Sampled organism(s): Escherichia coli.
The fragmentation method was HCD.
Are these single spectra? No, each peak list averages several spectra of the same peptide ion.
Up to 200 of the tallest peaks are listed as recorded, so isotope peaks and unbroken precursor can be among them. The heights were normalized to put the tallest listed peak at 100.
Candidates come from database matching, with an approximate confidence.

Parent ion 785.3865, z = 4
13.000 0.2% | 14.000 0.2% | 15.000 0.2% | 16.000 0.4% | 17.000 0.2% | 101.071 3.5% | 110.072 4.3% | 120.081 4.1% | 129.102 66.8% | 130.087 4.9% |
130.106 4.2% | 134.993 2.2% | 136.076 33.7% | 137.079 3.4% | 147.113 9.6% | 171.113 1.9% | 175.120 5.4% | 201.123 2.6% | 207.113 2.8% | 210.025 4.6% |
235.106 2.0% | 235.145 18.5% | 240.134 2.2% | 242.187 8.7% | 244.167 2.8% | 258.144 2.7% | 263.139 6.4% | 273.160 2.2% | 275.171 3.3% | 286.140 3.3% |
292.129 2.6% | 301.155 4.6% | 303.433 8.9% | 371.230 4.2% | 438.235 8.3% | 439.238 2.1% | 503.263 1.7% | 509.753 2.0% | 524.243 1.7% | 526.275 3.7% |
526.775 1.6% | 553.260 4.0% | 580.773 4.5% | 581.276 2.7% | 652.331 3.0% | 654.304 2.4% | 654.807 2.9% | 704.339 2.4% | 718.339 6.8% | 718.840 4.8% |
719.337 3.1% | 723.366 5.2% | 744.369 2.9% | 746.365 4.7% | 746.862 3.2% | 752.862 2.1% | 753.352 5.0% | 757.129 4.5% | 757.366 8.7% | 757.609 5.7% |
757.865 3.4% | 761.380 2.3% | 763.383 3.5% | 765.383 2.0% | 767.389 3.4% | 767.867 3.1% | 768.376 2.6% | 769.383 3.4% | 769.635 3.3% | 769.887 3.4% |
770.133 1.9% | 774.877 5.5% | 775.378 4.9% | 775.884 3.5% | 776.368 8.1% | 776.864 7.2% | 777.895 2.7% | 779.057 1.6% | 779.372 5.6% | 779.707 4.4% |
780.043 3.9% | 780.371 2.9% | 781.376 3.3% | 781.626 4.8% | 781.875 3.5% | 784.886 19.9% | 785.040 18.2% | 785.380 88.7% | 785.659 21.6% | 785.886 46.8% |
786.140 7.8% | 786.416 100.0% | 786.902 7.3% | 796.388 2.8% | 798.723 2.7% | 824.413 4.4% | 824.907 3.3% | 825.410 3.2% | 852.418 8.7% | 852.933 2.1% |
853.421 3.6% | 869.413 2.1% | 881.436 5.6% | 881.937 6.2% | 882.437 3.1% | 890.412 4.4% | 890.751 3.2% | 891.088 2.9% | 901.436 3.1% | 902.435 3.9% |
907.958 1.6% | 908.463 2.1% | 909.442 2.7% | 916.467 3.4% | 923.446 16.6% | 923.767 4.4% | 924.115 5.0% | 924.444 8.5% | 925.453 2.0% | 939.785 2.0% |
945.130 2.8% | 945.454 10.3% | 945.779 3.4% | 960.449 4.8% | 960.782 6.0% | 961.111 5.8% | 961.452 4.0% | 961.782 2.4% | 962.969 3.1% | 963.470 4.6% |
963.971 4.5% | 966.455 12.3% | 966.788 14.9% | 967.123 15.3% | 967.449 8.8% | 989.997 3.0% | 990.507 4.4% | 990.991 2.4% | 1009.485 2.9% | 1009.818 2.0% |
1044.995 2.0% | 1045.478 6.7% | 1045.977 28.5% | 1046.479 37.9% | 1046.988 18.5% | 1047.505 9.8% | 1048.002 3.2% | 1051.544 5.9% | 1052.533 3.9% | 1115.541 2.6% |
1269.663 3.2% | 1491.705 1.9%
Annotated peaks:
147.113  y1
275.171  y2
438.235  y3
553.260  y4
652.331  y5
723.366  y6
852.418  y7
923.446  y8
1051.544  y9
526.275  y9^2
1491.705  y12
916.467  y15^2
989.997  y16^2
1115.541  y18^2
890.412  y21^3
966.455  y23^3
242.187  b2
371.230  b3
909.442  b7
580.773  b9^2
654.304  b10^2
718.339  b11^2
774.877  b12^2
824.413  b13^2
881.436  b14^2
962.969  b15^2
129.102  y1-18
130.087  y1-17
258.144  y2-17
907.958  y15-17^2
769.383  precursor-64^4
785.380  precursor^4
286.140  int. AVD
503.263  int. NFQL
101.071  imm(Q)
110.072  imm(H)
120.081  imm(F)
136.076  imm(Y)
130.106  y1-18 13C
137.079  imm(Y) 13C
439.238  y3 13C
526.775  y9^2 13C
581.276  b9^2 13C
654.807  b10^2 13C
718.840  b11^2 13C
719.337  b11^2 13C2
769.635  precursor-64^4 13C
769.887  precursor-64^4 13C2
770.133  precursor-64^4 13C3
775.378  b12^2 13C
775.884  b12^2 13C2
824.907  b13^2 13C
825.410  b13^2 13C2
853.421  y7 13C
881.937  b14^2 13C
882.437  b14^2 13C2
890.751  y21^3 13C
891.088  y21^3 13C2
908.463  y15-17^2 13C
924.444  y8 13C
925.453  y8 13C2
963.470  b15^2 13C
963.971  b15^2 13C2
966.788  y23^3 13C
967.123  y23^3 13C2
967.449  y23^3 13C3
990.507  y16^2 13C
1052.533  y9 13C
Best candidate: LKEVM(ox)EYHNFQLVNYYKAEAVDYQK - very high
Molecular formula: C144H212N34O43S; Bond coverage: 20 of 24; From protein: Adenylosuccinate synthetase (purA, P0A7D4); Location: 162-186